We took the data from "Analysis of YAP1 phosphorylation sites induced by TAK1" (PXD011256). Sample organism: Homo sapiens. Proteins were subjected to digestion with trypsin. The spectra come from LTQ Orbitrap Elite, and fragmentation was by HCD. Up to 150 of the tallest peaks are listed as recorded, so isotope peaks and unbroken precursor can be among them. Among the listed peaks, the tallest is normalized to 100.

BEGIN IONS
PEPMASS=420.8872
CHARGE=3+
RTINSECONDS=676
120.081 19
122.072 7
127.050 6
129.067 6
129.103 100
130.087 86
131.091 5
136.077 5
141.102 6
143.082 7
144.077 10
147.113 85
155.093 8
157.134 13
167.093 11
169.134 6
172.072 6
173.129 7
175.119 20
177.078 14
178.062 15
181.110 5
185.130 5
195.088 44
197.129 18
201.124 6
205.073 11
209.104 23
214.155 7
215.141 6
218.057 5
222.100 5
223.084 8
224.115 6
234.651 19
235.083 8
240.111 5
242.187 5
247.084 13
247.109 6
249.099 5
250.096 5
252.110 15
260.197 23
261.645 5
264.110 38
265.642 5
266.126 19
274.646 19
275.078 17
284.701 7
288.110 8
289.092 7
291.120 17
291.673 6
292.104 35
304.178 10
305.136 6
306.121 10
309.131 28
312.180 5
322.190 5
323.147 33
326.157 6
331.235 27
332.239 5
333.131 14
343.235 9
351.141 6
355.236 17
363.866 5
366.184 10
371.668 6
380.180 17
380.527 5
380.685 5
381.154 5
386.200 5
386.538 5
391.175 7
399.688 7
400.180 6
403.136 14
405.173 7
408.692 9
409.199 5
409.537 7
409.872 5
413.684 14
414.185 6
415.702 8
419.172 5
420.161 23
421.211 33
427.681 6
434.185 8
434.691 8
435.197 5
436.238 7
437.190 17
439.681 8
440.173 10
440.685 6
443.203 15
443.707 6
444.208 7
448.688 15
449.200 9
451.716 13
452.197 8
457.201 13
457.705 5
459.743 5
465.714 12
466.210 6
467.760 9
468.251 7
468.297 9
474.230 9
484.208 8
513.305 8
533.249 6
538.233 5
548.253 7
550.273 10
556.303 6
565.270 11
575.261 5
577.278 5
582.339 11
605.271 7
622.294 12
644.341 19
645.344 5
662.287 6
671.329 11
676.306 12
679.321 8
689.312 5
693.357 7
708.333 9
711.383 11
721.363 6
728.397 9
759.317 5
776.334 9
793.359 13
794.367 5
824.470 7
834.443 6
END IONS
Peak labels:
147.113  y1
260.197  y2
331.235  y3
468.297  y4
234.651  y4^2
582.339  y5
291.673  y5^2
711.383  y6
824.470  y7
363.866  y9^3
172.072  b2
309.131  b3
437.190  b4
550.273  b5
679.321  b6
793.359  b7
465.714  b8^2
129.103  y1-H2O
130.087  y1-NH3
242.187  y2-H2O
467.760  y8-H2O^2
468.251  y8-NH3^2
291.120  b3-H2O
292.104  b3-NH3
533.249  b5-NH3
662.287  b6-NH3
776.334  b7-NH3
457.201  b8-NH3^2
144.077  a2
409.199  a4
322.190  internal-HAL
323.147  internal-GHQ
381.154  internal-ENH
131.091  y1-NH3 isotope
332.239  y3 isotope
457.705  b8-NH3^2 isotope
794.367  b7 isotope
Peptide call: NGHQLENHALK
ID confidence: 0.99
Modifications: none
Elemental formula: C53H85N19O17
Neutral mass: 1259.640 Da
Order not fixed by the main ion series: N1-G2